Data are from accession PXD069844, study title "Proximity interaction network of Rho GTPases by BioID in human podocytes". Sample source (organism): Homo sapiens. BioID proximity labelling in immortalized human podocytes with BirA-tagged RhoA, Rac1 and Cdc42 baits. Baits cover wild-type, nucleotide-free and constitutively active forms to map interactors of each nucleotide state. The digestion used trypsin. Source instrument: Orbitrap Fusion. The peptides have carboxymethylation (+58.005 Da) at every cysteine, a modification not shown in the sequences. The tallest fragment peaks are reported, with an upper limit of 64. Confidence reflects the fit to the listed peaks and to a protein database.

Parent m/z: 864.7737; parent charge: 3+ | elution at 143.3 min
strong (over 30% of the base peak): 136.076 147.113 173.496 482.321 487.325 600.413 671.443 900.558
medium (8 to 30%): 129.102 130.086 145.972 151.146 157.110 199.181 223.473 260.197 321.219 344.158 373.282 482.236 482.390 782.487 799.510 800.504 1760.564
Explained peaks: 147.113 [y1]; 260.197 [y2]; 373.282 [y3]; 487.325 [y4]; 600.413 [y5]; 671.443 [y6]; 799.510 [y7]; 900.558 [y8]; 129.102 [y1-H2O]; 130.086 [y1-NH3]; 782.487 [y7-NH3]; 199.181 [a2]; 344.158 [int QNT]; 136.076 [imm. Y]
ID: IIQNTEAGTEDYEDLTQALNLIK
Certainty: 0.90
Modified residues: none
Theoretical neutral mass: 2591.2966 Da
Precursor error: +1.0 ppm
Share of listed intensity explained: 58%
Bond coverage: 8 of 22
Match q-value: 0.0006
Taxon: Homo sapiens
Observed mass: 2591.299 Da
Residues the ladder does not order: I1-L15